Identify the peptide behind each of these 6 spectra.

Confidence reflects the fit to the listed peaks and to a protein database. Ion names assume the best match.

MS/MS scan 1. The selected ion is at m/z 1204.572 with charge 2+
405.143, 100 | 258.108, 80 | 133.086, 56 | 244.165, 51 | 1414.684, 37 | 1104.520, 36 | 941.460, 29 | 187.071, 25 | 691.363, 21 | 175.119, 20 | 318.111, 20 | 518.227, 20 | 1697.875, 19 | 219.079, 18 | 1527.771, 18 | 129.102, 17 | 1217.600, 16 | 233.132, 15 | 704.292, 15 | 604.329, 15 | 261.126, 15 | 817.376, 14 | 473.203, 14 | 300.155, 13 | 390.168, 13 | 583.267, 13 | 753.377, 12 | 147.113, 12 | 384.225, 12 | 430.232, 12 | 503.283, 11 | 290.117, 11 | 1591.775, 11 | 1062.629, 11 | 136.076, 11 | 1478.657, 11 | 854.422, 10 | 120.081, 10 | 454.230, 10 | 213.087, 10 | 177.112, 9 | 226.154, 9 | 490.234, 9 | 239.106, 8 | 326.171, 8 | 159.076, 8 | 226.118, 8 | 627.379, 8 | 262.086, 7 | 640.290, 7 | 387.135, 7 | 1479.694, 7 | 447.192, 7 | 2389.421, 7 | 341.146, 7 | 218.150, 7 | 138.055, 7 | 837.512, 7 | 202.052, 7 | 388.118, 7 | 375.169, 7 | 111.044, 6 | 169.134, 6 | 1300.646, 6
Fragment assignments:
* 147.113 = y1
* 244.165 = y2
* 503.283 = y5
* 604.329 = y6
* 691.363 = y7
* 854.422 = y8
* 941.460 = y9
* 1104.520 = y10
* 1217.600 = y11
* 1591.775 = y14
* 187.071 = b2
* 258.108 = b3
* 405.143 = b4
* 518.227 = b5
* 704.292 = b7
* 817.376 = b8
* 129.102 = y1-H2O
* 226.154 = y2-H2O
* 384.225 = y4-H2O
* 1300.646 = y12-CH4SO
* 1414.684 = y13-CH4SO
* 1527.771 = y14-CH4SO
* 1697.875 = y16-CH4SO
* 341.146 = b4-CH4SO
* 387.135 = b4-H2O
* 454.230 = b5-CH4SO
* 583.267 = b6-CH4SO
* 640.290 = b7-CH4SO
* 753.377 = b8-CH4SO
* 159.076 = a2
* 490.234 = a5
* 219.079 = internal AM[Oxidation]
* 233.132 = internal M[Oxidation]I-CO
* 261.126 = internal M[Oxidation]I
* 262.086 = internal NM[Oxidation]
* 290.117 = internal AAM[Oxidation]
* 300.155 = internal IEG
* 375.169 = internal INM[Oxidation]
* 390.168 = internal M[Oxidation]IE
* 447.192 = internal M[Oxidation]IEG
* 136.076 = imm. Y
Candidates:
1. DAAM[Oxidation]IEGLINM[Oxidation]IYSYSTTGTPK: very strong, 99%
Calculated monoisotopic mass: 2407.1287 Da
Precursor neutral mass: 2407.129 Da

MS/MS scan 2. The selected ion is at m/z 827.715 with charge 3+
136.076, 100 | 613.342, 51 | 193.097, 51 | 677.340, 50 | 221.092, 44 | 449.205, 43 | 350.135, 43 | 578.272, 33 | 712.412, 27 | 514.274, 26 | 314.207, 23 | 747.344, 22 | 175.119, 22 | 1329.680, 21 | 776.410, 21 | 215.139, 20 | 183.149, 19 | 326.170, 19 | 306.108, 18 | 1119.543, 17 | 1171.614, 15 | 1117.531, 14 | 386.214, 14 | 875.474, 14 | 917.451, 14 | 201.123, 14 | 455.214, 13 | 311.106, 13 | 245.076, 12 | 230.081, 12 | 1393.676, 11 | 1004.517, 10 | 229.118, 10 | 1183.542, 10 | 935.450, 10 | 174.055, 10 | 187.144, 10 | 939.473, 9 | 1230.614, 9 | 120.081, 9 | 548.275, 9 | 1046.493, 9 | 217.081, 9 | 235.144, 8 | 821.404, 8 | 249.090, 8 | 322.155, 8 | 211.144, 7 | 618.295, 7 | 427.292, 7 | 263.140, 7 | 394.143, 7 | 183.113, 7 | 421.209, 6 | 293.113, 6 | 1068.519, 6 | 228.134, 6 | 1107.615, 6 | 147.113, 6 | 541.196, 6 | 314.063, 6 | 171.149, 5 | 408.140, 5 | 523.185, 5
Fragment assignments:
* 175.119 = y1
* 322.155 = y2
* 578.272 = y4
* 677.340 = y5
* 776.410 = y6
* 939.473 = y7
* 1068.519 = y8
* 1183.542 = y9
* 1393.676 = y11
* 221.092 = b2
* 350.135 = b3
* 449.205 = b4
* 548.275 = b5
* 386.214 = y3-CH4SO
* 514.274 = y4-CH4SO
* 613.342 = y5-CH4SO
* 712.412 = y6-CH4SO
* 875.474 = y7-CH4SO
* 1004.517 = y8-CH4SO
* 1119.543 = y9-CH4SO
* 1329.680 = y11-CH4SO
* 193.097 = a2
* 421.209 = a4
* 183.149 = internal PI-CO
* 201.123 = internal EV-CO
* 211.144 = internal PI
* 217.081 = internal DE-CO
* 228.134 = internal VQ
* 229.118 = internal EV
* 235.144 = internal VY-CO
* 245.076 = internal DE
* 249.090 = internal M[Oxidation]T
* 263.140 = internal VY
* 293.113 = internal YE
* 311.106 = internal YM[Oxidation]
* 326.170 = internal PID
* 408.140 = internal DEY
* 455.214 = internal EPID
* 541.196 = internal YM[Oxidation]TE
* 136.076 = imm. Y
Candidates:
1. GYEVVYM[Oxidation]TEPIDEYVVQQM[Oxidation]R: very strong, 99%
Calculated monoisotopic mass: 2480.1240 Da
Precursor neutral mass: 2480.123 Da

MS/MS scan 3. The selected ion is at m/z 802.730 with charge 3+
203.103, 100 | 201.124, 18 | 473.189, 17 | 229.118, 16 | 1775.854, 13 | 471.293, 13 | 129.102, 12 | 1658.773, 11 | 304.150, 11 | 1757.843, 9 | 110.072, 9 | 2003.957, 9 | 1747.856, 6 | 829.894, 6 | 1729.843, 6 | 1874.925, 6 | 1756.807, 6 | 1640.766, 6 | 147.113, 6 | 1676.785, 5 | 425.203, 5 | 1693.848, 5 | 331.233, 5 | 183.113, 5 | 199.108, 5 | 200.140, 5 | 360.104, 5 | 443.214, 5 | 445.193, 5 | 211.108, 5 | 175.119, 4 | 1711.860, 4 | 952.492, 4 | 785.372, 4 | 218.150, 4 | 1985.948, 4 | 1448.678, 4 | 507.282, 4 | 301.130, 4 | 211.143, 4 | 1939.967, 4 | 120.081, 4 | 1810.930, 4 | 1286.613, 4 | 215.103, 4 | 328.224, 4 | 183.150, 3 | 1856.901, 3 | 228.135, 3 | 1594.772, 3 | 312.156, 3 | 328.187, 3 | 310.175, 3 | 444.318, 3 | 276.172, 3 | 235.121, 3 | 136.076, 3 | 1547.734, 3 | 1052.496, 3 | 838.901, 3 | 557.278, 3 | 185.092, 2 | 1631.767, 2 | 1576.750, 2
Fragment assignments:
* 203.103 = y2
* 304.150 = y3
* 229.118 = b2
* 328.187 = b3
* 443.214 = b4
* 952.492 = b8
* 1676.785 = b14
* 838.901 = b14(2+)
* 1775.854 = b15
* 1874.925 = b16
* 2003.957 = b17
* 185.092 = y2-H2O
* 211.108 = b2-H2O
* 310.175 = b3-H2O
* 425.203 = b4-H2O
* 1658.773 = b14-H2O
* 829.894 = b14-H2O(2+)
* 1711.860 = b15-CH4SO
* 1757.843 = b15-H2O
* 1810.930 = b16-CH4SO
* 1856.901 = b16-H2O
* 1939.967 = b17-CH4SO
* 1985.948 = b17-H2O
* 201.124 = a2
* 1747.856 = a15
* 199.108 = internal TP
* 215.103 = internal VD
* 235.121 = internal PH
* 276.172 = internal FK
* 110.072 = imm. H
* 120.081 = imm. F
Candidates:
1. EVVDFKPHPQHM[Oxidation]NTVVEVTPS: very strong, 99%
Calculated monoisotopic mass: 2405.1685 Da
Precursor neutral mass: 2405.168 Da

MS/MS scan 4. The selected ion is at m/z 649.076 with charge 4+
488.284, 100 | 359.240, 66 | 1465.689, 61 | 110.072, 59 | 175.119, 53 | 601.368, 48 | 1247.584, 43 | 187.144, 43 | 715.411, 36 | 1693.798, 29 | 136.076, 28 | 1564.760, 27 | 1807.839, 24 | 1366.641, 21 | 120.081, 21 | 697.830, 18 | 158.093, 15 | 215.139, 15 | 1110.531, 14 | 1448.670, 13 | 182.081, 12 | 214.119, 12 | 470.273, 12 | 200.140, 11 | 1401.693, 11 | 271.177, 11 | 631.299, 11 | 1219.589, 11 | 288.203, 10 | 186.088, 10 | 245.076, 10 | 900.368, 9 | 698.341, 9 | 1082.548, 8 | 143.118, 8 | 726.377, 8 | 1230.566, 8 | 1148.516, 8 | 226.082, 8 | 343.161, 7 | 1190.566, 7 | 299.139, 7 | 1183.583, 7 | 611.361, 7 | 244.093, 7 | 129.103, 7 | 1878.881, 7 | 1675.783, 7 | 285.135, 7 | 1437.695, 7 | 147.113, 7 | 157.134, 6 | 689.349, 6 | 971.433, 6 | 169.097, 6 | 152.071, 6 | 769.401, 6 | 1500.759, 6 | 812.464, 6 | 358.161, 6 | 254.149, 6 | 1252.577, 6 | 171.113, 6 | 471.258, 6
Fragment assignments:
* 175.119 = y1
* 288.203 = y2
* 359.240 = y3
* 488.284 = y4
* 601.368 = y5
* 715.411 = y6
* 214.119 = b2
* 343.161 = b3
* 1110.531 = b10
* 1247.584 = b11
* 697.830 = b12(2+)
* 1465.689 = b13
* 1564.760 = b14
* 1693.798 = b15
* 1807.839 = b16
* 1878.881 = b17
* 158.093 = y1-NH3
* 271.177 = y2-NH3
* 470.273 = y4-H2O
* 471.258 = y4-NH3
* 1183.583 = b11-CH4SO
* 1230.566 = b11-NH3
* 1401.693 = b13-CH4SO
* 1448.670 = b13-NH3
* 1500.759 = b14-CH4SO
* 1675.783 = b15-H2O
* 1219.589 = a11
* 1437.695 = a13
* 143.118 = internal AV-CO
* 169.097 = internal AP
* 171.113 = internal AV
* 186.088 = internal NA
* 226.082 = internal NE-H2O
* 244.093 = internal NE
* 285.135 = internal HF
* 110.072 = imm. H
* 120.081 = imm. F
Candidates:
1. VNETHTM[Oxidation]APIHFAVENANIEALR: very strong, 99%
Calculated monoisotopic mass: 2592.2755 Da
Protein's organism: Spodoptera frugiperda
Precursor neutral mass: 2592.275 Da

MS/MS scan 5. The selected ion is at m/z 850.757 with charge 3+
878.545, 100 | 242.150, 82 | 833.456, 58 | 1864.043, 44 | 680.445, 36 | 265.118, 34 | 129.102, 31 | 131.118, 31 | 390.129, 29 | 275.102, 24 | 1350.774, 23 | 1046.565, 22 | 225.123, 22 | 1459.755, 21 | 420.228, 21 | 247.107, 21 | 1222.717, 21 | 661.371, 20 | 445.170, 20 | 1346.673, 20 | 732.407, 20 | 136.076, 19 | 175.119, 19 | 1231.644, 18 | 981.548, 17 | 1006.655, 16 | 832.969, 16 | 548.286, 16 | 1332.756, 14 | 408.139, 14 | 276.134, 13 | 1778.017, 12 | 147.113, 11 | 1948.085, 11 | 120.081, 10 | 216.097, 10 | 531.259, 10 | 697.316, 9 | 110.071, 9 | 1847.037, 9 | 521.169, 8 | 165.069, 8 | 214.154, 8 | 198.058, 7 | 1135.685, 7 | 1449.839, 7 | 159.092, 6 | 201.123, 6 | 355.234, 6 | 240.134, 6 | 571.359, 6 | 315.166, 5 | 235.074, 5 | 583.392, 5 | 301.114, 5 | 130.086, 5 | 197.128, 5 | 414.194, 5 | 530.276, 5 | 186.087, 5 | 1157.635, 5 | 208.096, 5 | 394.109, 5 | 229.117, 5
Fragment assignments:
* 175.119 = y1
* 583.392 = y5
* 680.445 = y6
* 878.545 = y8
* 1135.685 = y10
* 1222.717 = y11
* 1350.774 = y12
* 1449.839 = y13
* 832.969 = y15(2+)
* 1778.017 = y16
* 408.139 = b3
* 1332.756 = y12-H2O
* 1847.037 = y17-H2O
* 1948.085 = y18-CH4SO
* 275.102 = b2-H2O
* 390.129 = b3-H2O
* 521.169 = b4-H2O
* 265.118 = a2
* 315.166 = internal TNV
* 394.109 = internal DMM[Oxidation]
* 136.076 = imm. Y
Candidates:
1. EYDMM[Oxidation]SLTNVQSEKPTPPVVIR: very strong, 98%
Calculated monoisotopic mass: 2549.2506 Da
Protein's organism: Spodoptera frugiperda
Precursor neutral mass: 2549.249 Da

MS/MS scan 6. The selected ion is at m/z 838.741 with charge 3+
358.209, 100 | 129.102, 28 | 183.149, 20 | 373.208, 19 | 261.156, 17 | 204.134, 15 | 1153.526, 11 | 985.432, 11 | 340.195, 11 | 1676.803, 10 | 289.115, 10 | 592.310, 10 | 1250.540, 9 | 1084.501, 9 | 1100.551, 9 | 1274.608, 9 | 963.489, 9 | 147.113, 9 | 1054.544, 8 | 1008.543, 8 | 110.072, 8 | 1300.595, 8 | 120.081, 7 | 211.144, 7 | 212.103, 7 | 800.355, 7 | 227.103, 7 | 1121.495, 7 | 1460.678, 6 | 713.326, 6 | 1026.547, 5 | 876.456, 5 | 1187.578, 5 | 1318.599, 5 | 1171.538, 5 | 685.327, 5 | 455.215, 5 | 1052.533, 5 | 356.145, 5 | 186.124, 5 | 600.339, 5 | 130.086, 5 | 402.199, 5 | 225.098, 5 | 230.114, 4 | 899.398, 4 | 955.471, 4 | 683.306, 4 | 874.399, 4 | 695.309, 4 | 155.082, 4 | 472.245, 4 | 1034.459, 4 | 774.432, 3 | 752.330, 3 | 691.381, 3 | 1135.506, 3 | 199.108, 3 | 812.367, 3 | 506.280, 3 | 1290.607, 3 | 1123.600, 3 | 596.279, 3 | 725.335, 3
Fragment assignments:
* 147.113 = y1
* 373.208 = y3
* 1034.459 = y9
* 1121.495 = y10
* 1250.540 = y11
* 1460.678 = y13
* 472.245 = b4
* 600.339 = b5
* 955.471 = b8
* 1054.544 = b9
* 129.102 = y1-H2O
* 130.086 = y1-NH3
* 1135.506 = y20-NH3(2+)
* 211.144 = b2-NH3
* 455.215 = b4-NH3
* 340.195 = b6-H2O(2+)
* 1026.547 = a9
Candidates:
1. KVEDKPEEVPIESSEQESTPEK: strong, 90%
Calculated monoisotopic mass: 2513.2021 Da
Precursor neutral mass: 2513.201 Da

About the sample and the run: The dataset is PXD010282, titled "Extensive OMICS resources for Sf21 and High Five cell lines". The study covers Spodoptera frugiperda and Trichoplusia ni. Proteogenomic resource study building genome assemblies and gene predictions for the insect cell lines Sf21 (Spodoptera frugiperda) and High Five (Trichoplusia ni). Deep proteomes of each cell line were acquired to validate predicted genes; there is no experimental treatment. The proteins had been digested by trypsin. Charge deconvolution was applied to those fragments whose charge was readable.